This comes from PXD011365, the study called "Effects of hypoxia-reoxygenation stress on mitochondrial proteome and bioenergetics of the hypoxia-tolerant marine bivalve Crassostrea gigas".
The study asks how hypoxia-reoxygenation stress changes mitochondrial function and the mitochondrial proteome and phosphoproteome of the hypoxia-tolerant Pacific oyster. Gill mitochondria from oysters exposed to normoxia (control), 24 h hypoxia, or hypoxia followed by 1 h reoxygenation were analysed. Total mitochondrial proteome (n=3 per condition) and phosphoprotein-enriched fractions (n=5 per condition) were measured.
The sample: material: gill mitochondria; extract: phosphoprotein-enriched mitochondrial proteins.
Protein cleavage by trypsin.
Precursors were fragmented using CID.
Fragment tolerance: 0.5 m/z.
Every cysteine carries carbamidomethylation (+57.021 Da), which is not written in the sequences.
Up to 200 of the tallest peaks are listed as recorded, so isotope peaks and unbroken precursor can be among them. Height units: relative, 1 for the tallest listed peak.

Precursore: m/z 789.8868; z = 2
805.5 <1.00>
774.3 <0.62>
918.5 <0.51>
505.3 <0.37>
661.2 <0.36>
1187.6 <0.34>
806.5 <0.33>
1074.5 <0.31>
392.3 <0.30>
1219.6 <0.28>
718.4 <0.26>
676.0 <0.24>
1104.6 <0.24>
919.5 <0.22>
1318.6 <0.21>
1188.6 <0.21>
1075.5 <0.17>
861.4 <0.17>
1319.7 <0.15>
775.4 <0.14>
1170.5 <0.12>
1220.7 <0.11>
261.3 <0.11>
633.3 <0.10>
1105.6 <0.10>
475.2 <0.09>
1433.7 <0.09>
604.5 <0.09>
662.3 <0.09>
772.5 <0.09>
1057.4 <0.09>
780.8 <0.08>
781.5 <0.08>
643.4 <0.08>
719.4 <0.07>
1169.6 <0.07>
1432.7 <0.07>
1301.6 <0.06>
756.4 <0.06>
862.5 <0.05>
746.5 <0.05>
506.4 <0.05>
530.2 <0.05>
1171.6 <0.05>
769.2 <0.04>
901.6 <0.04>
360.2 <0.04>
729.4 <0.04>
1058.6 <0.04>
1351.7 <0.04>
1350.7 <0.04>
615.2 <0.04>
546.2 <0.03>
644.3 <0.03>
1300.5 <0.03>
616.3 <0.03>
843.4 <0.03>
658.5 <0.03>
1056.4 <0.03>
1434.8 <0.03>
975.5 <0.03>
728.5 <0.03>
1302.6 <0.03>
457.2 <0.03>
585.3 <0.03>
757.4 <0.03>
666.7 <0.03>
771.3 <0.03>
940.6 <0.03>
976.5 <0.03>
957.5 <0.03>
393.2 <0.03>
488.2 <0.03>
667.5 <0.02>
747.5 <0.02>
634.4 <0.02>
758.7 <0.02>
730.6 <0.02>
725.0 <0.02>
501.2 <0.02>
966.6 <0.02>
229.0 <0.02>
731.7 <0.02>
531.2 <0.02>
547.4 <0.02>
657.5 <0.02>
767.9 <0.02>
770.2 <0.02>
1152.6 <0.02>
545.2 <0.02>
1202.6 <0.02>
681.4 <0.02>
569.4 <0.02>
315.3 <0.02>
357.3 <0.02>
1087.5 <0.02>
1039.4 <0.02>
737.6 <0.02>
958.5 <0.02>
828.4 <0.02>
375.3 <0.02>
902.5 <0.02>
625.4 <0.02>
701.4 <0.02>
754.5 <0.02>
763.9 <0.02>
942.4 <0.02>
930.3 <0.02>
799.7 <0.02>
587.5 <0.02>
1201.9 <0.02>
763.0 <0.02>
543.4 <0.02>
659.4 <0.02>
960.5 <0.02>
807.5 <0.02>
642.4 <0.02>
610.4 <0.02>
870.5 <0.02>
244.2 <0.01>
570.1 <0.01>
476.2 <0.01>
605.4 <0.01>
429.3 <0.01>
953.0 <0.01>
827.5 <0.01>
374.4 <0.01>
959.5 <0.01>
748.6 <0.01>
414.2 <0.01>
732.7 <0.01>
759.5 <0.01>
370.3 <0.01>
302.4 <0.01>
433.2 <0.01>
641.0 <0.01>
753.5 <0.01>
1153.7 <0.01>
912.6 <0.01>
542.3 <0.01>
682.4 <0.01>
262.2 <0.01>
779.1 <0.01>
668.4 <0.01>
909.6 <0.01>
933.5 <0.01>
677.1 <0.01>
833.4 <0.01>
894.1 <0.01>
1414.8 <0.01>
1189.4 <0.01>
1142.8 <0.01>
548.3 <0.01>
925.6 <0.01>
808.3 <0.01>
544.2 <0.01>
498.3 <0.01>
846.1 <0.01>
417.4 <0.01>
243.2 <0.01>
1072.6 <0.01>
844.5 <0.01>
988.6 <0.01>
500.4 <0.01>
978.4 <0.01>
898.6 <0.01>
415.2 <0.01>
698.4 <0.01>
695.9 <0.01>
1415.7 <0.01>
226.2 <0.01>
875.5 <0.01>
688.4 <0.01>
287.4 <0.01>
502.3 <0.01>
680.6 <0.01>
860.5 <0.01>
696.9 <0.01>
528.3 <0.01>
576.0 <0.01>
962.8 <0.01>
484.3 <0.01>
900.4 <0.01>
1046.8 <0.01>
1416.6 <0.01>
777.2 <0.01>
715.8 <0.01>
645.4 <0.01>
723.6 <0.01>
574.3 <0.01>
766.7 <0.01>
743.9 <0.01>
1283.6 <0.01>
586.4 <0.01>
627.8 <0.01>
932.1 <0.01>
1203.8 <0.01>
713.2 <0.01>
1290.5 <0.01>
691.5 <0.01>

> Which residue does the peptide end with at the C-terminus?
Lysine, K.

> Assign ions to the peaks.
y(2) = 261.3, y(3) = 392.3, y(4) = 505.3, y(5) = 604.5, y(6) = 718.4, y(7) = 805.5, y(8) = 918.5, y(9) = 1104.6, y(10) = 1219.6, y(11) = 1350.7, y(11)++ = 676.0, b(2) = 229.0, b(3) = 360.2, b(4) = 475.2, b(5) = 661.2, b(6) = 774.3, b(7) = 861.4, b(8) = 975.5, b(9) = 1074.5, b(10) = 1187.6, b(11) = 1318.6, b(12) = 1432.7, y(4)-NH3 = 488.2, y(8)-NH3 = 901.6, y(10)-NH3 = 1202.6, b(4)-H2O = 457.2, b(5)-H2O = 643.4, b(6)-H2O = 756.4, b(7)-H2O = 843.4, b(9)-H2O = 1056.4, b(9)-NH3 = 1057.4, b(10)-H2O = 1169.6, b(10)-NH3 = 1170.5, b(11)-H2O = 1300.5, b(11)-NH3 = 1301.6, a(5) = 633.3, prec-H2O++ = 780.8, y(3) isotope = 393.2, b(4) isotope = 476.2, y(4) isotope = 506.4, y(5) isotope = 605.4, b(5) isotope = 662.3, y(6) isotope = 719.4, b(6)-H2O isotope = 757.4, b(6) isotope = 775.4, y(7) isotope = 806.5, b(7)-H2O isotope = 844.5, b(7) isotope = 862.5, y(8)-NH3 isotope = 902.5, y(8) isotope = 919.5, b(9)-NH3 isotope = 1058.6, b(9) isotope = 1075.5, y(9) isotope = 1105.6, b(10)-NH3 isotope = 1171.6, b(10) isotope = 1188.6, y(10)-NH3 isotope = 1203.8, y(10) isotope = 1220.7, b(11)-NH3 isotope = 1302.6, b(11) isotope = 1319.7

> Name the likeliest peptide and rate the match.
DLMDWISNVLMNK
Confidence: 0.99

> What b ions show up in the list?
b2, b3, b4, b5, b6, b7, b8, b9, b10, b11 and b12.

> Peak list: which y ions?
y2, y3, y4, y5, y6, y7, y8, y9, y10 and y11.

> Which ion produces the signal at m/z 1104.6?
For m/z 1104.6, the assignment is y(9): the last 9 residues (WISNVLMNK), charge 1+.

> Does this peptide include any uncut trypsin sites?
Missed sites: 0.